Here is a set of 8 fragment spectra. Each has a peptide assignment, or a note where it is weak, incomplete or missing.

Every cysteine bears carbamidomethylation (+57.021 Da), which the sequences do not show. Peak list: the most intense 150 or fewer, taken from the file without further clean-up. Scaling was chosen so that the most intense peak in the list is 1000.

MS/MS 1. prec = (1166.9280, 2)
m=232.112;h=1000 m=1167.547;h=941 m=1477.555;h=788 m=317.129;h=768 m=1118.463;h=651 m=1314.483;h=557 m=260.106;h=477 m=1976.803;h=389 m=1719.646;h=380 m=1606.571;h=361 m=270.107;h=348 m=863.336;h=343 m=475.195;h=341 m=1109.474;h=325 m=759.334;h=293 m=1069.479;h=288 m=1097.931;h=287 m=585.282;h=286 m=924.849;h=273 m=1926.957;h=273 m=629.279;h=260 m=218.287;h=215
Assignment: CVGAELEYDS[Phospho]EHSDWHGFD (70%); else CVGAELEY[Phospho]DSEHSDWHGFD (15%); else something unlisted (15%)
What each peak is (first sequence): a2 at 232.11, b2 at 260.11, b3 at 317.13, y4 at 475.20, b7 at 759.33, y7 at 863.34

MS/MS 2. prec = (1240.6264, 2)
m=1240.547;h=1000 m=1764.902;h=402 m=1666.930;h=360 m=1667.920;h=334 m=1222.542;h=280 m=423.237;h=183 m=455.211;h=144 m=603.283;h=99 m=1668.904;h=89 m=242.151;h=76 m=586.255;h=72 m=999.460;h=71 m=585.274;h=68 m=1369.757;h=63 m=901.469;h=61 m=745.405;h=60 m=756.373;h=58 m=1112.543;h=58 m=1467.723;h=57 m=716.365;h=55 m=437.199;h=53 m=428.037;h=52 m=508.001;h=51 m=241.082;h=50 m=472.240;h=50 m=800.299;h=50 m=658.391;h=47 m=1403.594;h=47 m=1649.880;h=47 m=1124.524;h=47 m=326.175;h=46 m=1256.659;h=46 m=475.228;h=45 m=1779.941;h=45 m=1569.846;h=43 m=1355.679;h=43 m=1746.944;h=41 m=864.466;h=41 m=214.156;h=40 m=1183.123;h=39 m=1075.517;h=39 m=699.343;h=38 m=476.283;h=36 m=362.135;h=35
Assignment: QLTEMLPSILNQLGADS[Phospho]LTSLR (90%); else QLTEMLPSILNQLGADSLT[Phospho]SLR (5%)
Molecular formula: C103H179N28O38PS | Error: -0.4 ppm | Matched intensity: 51% | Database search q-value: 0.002
What each peak is (first sequence): a2 at 214.16, b2 at 242.15, b3-NH3 at 326.18, b4-NH3 at 455.21, b4 at 472.24, int(LTEM) at 475.23, y4 at 476.28, b5-H2O at 585.27, b5-NH3 at 586.26, b5 at 603.28, y6-H3PO4 at 658.39, b6-NH3 at 699.34, b6 at 716.37, y6 at 756.37, y9-H3PO4 at 901.47, y9 at 999.46, y10 at 1112.54, y12-H3PO4 at 1256.66, y13-H3PO4 at 1369.76, y13 at 1467.72, y15-H3PO4 at 1569.85, y16-H3PO4 at 1666.93, y16-H3PO4 M+1 at 1667.92, y16 at 1764.90

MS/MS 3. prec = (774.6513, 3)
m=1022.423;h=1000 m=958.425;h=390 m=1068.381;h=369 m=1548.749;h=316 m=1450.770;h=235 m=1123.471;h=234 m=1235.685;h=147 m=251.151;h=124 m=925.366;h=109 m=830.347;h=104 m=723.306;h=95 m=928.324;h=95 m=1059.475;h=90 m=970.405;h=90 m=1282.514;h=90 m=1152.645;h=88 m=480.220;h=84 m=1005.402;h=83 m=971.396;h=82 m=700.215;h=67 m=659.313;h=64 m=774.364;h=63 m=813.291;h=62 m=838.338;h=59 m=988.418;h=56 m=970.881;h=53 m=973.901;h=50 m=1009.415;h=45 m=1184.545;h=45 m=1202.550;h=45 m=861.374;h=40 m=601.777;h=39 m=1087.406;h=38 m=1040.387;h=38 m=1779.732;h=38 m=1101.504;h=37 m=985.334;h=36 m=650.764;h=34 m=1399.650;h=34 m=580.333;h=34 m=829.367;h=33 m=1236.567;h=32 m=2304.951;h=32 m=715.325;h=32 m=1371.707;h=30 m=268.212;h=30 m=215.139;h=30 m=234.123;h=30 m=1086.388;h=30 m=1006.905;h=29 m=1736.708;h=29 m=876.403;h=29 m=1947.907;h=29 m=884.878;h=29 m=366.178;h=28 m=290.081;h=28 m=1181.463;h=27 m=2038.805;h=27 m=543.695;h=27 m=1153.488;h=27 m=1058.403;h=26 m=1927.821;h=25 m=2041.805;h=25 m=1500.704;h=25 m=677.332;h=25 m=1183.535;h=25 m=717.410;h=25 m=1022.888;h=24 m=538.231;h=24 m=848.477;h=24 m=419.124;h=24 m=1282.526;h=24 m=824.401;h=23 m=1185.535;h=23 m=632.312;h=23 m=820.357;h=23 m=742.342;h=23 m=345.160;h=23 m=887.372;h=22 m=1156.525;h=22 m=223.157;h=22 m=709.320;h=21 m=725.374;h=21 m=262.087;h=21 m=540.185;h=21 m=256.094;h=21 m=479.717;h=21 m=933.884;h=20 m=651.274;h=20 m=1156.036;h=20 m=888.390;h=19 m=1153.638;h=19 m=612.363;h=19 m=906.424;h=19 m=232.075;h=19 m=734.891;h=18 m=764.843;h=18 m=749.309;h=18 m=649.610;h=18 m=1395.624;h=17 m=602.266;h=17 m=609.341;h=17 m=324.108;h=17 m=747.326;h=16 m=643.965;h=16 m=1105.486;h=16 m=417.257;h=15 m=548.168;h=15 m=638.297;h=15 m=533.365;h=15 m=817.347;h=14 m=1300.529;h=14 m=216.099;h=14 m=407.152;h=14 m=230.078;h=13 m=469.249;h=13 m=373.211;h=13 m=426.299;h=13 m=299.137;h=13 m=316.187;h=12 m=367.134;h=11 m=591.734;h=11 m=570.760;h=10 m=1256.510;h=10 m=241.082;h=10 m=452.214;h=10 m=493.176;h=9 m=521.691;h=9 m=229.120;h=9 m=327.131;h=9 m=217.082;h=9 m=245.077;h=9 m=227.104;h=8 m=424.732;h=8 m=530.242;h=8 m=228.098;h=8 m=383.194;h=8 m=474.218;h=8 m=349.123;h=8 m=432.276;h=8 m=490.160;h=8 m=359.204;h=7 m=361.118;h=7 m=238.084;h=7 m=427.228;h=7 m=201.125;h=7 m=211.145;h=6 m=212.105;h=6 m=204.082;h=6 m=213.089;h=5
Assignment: RS[Phospho]SECLDGTLTPSDGQSM[Oxidation]ER (75%); else RSS[Phospho]ECLDGTLTPSDGQSM[Oxidation]ER (20%)
What each peak is (first sequence): int(LD-CO) at 201.13, int(TL) at 215.14, int(QS) at 216.10, int(SE) at 217.08, int(LD) at 229.12, int(EC-CO) at 262.09, int(EC) at 290.08, int(TLT) at 316.19, b2 at 324.11, int(GTLT) at 373.21, b6++ at 407.15, b8++ at 493.18, y4 at 538.23, b4 at 540.19, b9++ at 543.70, b10-NH3++ at 591.73, b11-H3PO4++ at 601.78, b11++ at 650.76, y6-CH4SO at 659.31, b5 at 700.22, b6-H3PO4 at 715.33, y6 at 723.31, b6 at 813.29, b7-H3PO4 at 830.35, y7 at 838.34, y8-CH4SO at 861.37, b8-H3PO4 at 887.37, y8 at 925.37, b7 at 928.32, y9-CH4SO at 958.43, b8 at 985.33, b9-H3PO4 at 988.42, y9-NH3 at 1005.40, y9 at 1022.42, a9 at 1058.40, y10-CH4SO at 1059.48, b9-H2O at 1068.38, b9 at 1086.39, b10-H3PO4 at 1101.50, y10 at 1123.47, b10-H2O at 1181.46, b11-H3PO4 at 1202.55, y11 at 1236.57, b11-H2O at 1282.51, b11 at 1300.53

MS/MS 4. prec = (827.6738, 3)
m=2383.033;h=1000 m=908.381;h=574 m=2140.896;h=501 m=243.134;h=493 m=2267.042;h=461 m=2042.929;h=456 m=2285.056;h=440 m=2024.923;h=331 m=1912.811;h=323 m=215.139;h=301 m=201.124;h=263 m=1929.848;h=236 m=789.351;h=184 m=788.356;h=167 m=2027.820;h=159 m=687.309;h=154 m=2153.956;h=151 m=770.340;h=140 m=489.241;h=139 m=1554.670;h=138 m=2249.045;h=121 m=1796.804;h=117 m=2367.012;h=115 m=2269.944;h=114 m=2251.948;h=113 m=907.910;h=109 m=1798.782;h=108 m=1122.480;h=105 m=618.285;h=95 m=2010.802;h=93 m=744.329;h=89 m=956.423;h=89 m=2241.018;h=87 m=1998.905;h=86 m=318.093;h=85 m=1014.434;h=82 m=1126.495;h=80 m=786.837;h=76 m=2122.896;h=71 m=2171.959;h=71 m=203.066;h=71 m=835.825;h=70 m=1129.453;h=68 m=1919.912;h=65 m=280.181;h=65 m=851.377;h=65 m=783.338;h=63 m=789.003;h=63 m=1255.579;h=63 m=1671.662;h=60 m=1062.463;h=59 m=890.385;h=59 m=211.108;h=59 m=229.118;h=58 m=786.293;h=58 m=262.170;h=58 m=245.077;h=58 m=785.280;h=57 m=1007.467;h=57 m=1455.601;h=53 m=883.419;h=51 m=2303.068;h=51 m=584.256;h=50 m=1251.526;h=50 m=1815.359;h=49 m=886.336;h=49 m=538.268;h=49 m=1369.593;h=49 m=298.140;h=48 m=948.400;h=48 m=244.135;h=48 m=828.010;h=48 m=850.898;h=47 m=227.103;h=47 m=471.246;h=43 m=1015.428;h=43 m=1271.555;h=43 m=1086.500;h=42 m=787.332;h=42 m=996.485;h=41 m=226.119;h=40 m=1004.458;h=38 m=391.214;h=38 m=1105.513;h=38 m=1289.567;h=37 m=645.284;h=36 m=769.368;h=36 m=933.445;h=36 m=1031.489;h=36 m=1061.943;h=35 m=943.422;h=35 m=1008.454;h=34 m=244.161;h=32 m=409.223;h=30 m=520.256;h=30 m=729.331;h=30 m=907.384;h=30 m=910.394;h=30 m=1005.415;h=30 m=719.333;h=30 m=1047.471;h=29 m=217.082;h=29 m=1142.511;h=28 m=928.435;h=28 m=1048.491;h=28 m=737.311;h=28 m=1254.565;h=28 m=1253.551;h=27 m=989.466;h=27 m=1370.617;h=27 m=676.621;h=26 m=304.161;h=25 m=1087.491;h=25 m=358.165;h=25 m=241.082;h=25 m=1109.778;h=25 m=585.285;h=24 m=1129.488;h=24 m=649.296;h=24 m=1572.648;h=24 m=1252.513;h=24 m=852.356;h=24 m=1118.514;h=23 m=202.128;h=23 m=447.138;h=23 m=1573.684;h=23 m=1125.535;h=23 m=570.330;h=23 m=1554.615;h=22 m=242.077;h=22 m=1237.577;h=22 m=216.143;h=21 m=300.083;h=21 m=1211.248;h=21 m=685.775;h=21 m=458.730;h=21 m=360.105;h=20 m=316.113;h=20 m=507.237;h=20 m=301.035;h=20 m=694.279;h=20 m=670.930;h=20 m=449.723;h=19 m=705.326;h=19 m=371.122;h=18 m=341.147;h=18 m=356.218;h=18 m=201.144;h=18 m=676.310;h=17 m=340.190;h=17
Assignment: IEIDNKVS[Phospho]DEEDKTS[Phospho]EGQER (99%)
Molecular formula: C93H155N27O48P2 | Error: +0.1 ppm | Matched intensity: 29% | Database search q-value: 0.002
What each peak is: a2 at 215.14, a2 M+1 at 216.14, b2 at 243.13, b2 M+1 at 244.14, y2 at 304.16, b3 at 356.22, y8-H3PO4++ at 458.73, b4 at 471.25, y4 at 489.24, b5 at 585.29, y5 at 618.29, y11-H3PO4++ at 645.28, y6-H3PO4 at 687.31, y11++ at 694.28, y6 at 785.28, y13-H3PO4++ at 786.29, y7-H3PO4 at 788.36, b13-H2O++ at 789.35, y14-H3PO4++ at 835.83, y7 at 886.34, b9-H3PO4 at 996.49, y8 at 1014.43, y9-H3PO4 at 1031.49, b10-H3PO4 at 1125.54, y9 at 1129.45, b11-H3PO4 at 1254.57, y11-H3PO4 at 1289.57, b12-H3PO4 at 1369.59, y15-H3PO4 at 1798.78, y16-H3PO4 at 1912.81, y16 at 2010.80, y17-H3PO4 at 2027.82, y18-H3PO4 at 2140.90, y19-H3PO4 at 2269.94

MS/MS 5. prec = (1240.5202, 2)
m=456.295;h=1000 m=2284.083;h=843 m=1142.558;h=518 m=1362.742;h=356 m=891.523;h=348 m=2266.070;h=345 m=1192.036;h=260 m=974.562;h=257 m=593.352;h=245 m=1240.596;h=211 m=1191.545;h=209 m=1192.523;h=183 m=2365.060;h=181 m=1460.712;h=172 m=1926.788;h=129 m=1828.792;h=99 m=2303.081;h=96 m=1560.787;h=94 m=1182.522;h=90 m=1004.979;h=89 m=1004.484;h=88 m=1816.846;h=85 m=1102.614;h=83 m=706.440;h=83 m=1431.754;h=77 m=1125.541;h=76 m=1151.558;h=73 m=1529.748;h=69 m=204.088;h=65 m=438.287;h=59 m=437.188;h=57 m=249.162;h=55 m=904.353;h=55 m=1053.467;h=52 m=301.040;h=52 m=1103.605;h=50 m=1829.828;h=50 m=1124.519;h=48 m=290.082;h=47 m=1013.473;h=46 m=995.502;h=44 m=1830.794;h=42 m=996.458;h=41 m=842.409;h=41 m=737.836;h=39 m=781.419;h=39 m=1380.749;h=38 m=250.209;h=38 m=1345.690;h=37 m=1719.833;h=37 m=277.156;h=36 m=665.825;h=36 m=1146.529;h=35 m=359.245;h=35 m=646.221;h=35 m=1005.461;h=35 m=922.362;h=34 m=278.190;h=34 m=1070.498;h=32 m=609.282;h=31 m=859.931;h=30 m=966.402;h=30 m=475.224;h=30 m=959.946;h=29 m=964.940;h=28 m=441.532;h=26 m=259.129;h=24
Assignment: YLCEGTES[Phospho]PYQT[Phospho]GQLHPAIR (95%)
Molecular formula: C101H156N28O39P2S | Error: -0.9 ppm | Matched intensity: 46%
What each peak is: a2 at 249.16, b2 at 277.16, int(CE) at 290.08, y3 at 359.25, b3 at 437.19, y4-H2O at 438.29, y4 at 456.30, y5 at 593.35, y6 at 706.44, y8 at 891.52, b8-H3PO4 at 922.36, y9-H3PO4 at 974.56, y18-H3PO4++ at 1053.47, y10-H3PO4 at 1102.61, prec-H3PO4++ at 1191.55, prec-H3PO4++ M+1 at 1192.04, y12-H3PO4 at 1362.74, y12 at 1460.71, y13-H3PO4 at 1529.75, y16-H3PO4 at 1816.85, b16-H3PO4 at 1926.79

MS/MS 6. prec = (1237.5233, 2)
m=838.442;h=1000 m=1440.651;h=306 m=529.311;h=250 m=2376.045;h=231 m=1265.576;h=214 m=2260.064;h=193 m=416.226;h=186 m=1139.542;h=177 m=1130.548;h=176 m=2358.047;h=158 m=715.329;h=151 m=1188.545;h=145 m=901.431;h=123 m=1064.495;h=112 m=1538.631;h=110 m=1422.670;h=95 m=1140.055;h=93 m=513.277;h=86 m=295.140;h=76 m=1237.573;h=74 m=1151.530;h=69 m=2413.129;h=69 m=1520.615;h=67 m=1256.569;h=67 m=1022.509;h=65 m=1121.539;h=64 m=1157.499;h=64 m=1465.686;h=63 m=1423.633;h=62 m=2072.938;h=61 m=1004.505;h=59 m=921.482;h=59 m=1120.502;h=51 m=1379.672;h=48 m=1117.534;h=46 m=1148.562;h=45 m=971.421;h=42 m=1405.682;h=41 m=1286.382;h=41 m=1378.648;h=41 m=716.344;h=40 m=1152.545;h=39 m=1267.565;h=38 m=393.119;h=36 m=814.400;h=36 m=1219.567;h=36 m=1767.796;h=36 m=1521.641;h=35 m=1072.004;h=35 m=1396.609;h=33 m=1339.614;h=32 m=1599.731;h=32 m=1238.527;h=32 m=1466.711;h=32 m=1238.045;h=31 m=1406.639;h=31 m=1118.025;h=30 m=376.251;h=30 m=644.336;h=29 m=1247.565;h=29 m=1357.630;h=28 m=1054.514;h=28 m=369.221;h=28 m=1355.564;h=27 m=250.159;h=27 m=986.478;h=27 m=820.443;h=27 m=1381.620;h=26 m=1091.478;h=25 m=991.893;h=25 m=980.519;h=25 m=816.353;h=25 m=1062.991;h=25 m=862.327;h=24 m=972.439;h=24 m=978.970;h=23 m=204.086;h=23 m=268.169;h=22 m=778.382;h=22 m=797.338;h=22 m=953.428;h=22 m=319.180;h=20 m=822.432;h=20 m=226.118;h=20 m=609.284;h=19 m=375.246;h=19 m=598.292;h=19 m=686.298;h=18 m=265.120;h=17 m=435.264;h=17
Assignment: S[Phospho]FSTGSDLGHWVTT[Phospho]PPDIPGSR (80%); else SFS[Phospho]TGSDLGHWVTT[Phospho]PPDIPGSR (5%); else something unlisted (15%)
What each peak is (first sequence): y4 at 416.23, y5 at 529.31, y6 at 644.34, y8 at 838.44, y9-H3PO4 at 921.48, b10-H3PO4 at 971.42, y10 at 1120.50, b11-H3PO4 at 1157.50, prec-H3PO4++ at 1188.55, y11 at 1219.57, b12-H3PO4 at 1256.57, b14-H3PO4 at 1538.63, y14 at 1599.73, y19 at 2072.94

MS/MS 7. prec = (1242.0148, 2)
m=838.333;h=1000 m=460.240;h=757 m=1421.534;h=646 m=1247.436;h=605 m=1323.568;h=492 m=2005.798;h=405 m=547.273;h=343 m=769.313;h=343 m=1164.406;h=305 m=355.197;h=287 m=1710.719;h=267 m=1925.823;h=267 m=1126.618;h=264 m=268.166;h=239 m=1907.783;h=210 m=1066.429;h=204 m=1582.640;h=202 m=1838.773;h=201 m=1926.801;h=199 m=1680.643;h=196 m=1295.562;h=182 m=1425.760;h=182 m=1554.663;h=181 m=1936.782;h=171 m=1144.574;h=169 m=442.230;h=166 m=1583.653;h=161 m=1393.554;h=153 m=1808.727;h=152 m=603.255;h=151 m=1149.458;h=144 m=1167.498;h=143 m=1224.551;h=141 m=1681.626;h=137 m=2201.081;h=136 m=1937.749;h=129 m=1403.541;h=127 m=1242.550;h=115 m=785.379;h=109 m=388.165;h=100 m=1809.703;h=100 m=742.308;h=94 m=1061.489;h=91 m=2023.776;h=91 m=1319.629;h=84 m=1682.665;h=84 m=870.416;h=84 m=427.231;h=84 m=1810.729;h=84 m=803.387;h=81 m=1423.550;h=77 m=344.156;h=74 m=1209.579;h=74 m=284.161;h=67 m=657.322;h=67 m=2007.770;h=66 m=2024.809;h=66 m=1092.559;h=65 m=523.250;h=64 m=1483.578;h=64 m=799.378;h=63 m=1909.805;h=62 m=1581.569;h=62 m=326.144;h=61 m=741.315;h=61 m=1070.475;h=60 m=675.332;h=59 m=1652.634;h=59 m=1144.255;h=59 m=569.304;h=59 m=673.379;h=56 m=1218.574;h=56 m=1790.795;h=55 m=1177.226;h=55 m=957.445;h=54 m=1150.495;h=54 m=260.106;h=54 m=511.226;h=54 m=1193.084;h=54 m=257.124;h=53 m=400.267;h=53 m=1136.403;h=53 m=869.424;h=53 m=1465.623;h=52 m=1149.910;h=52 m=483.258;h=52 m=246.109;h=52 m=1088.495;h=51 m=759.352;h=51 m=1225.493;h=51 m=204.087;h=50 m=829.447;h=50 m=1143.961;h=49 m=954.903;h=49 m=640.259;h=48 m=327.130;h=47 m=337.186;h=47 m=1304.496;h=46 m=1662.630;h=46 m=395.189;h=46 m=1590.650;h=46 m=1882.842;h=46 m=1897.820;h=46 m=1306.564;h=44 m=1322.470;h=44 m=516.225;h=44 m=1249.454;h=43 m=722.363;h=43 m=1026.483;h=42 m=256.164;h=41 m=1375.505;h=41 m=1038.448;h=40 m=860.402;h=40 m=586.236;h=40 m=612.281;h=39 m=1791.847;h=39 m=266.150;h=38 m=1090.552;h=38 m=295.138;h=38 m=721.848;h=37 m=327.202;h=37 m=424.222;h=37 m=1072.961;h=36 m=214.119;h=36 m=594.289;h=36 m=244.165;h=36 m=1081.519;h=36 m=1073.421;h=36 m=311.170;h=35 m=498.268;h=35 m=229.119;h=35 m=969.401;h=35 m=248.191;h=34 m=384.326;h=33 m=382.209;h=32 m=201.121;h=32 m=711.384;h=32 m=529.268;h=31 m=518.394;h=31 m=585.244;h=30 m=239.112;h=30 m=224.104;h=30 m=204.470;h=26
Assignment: [Gln->pyro-Glu]-QGADREES[Phospho]PMTGVCVQQSPVASS (99%)
Molecular formula: C96H156N29O42PS2 | Error: +0.4 ppm | Matched intensity: 56% | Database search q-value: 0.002
What each peak is: y3-H2O at 246.11, int(QQ) at 257.12, int(VC) at 260.11, int(SPV-H2O) at 266.15, int(PVA) at 268.17, int(SPV) at 284.16, int(QQS-H2O) at 326.14, int(QQS) at 344.16, int(SPVA) at 355.20, int(CVQ) at 388.17, y5-H2O at 442.23, y5 at 460.24, b5 at 511.23, int(CVQQ) at 516.23, y6-H2O at 529.27, y6 at 547.27, y7-H2O at 657.32, y7 at 675.33, a7 at 741.32, b14-H3PO4++ at 742.31, b7 at 769.31, y8-H2O at 785.38, y8 at 803.39, b8-H3PO4 at 838.33, b10-H3PO4 at 1066.43, a10 at 1136.40, b10 at 1164.41, y12 at 1218.57, b11-H2O at 1247.44, y13 at 1319.63, b12 at 1322.47, b13-H3PO4 at 1323.57, a13 at 1393.55, b13-H2O at 1403.54, b13 at 1421.53, b14-H3PO4 at 1483.58, b14 at 1581.57, b15-H2O at 1662.63, b15 at 1680.64, b16-H3PO4 at 1710.72, b17-H3PO4 at 1838.77, b18-H3PO4 at 1925.82, b17 at 1936.78, b18-H2O at 2005.80, b18 at 2023.78

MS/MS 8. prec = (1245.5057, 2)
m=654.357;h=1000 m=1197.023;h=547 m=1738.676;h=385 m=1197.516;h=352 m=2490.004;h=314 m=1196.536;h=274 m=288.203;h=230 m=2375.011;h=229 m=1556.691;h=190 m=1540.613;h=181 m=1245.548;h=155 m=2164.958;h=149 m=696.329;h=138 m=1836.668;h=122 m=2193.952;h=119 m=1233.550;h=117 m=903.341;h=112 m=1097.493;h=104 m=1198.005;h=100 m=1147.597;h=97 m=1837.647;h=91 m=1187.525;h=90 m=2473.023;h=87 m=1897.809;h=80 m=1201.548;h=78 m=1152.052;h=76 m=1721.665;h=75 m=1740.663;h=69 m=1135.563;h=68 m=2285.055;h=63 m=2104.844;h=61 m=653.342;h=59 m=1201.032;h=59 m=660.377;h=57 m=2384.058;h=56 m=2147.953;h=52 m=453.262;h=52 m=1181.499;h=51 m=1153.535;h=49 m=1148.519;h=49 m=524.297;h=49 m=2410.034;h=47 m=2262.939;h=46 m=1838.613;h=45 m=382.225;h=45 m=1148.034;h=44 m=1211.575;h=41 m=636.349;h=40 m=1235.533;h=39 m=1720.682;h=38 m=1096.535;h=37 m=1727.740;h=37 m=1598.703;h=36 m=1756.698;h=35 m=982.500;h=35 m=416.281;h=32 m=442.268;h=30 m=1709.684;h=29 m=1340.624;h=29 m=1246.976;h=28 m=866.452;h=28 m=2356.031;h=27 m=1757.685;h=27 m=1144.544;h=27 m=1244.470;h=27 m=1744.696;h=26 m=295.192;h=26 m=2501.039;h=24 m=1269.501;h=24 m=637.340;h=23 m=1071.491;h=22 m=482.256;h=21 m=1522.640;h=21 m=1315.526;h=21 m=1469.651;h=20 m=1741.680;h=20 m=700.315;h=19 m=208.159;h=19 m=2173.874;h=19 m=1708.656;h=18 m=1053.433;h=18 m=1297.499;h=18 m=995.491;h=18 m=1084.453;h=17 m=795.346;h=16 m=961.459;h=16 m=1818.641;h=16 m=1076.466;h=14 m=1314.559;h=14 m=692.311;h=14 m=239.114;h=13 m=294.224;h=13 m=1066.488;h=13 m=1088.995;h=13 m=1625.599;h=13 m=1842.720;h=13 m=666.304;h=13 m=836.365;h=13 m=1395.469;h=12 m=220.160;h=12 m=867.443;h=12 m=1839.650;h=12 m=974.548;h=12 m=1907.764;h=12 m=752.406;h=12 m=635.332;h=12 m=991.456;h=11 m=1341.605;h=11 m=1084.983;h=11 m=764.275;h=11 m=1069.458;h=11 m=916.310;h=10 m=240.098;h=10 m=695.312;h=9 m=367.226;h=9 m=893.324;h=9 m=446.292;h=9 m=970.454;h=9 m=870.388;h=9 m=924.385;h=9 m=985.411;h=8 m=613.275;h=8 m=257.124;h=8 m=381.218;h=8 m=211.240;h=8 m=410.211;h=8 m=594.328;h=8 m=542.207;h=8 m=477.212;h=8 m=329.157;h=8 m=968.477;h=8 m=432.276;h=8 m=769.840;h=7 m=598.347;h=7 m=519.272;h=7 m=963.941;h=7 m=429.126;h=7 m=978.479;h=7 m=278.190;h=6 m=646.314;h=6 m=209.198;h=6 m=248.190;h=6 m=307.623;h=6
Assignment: [Acetyl]-S[Phospho]SPQAPEDGQGCGDRGDPPGDLR (65%); else [Acetyl]-SS[Phospho]PQAPEDGQGCGDRGDPPGDLR (25%)
What each peak is (first sequence): y2 at 288.20, int(GDR) at 329.16, y6-H2O at 636.35, y6-NH3 at 637.34, y6 at 654.36, y15-H2O++ at 769.84, y16++ at 836.37, b8-H2O at 916.31, y9 at 982.50, y21++ at 1097.49, prec-H3PO4++ at 1196.54, y12 at 1314.56, y15 at 1556.69, b17-H3PO4 at 1738.68, b17-H2O at 1818.64, b17 at 1836.67, y18 at 1897.81, b21-H3PO4 at 2104.84, y21 at 2193.95, y22-H2O at 2262.94, prec at 2490.00

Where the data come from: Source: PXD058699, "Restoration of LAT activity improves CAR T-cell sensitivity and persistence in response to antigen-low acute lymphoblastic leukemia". Organism: Homo sapiens. The peptides result from digestion with trypsin. The peptides were measured on Q Exactive HF-X. Fragment m/z values are singly charged equivalents where a charge could be assigned, and as recorded otherwise.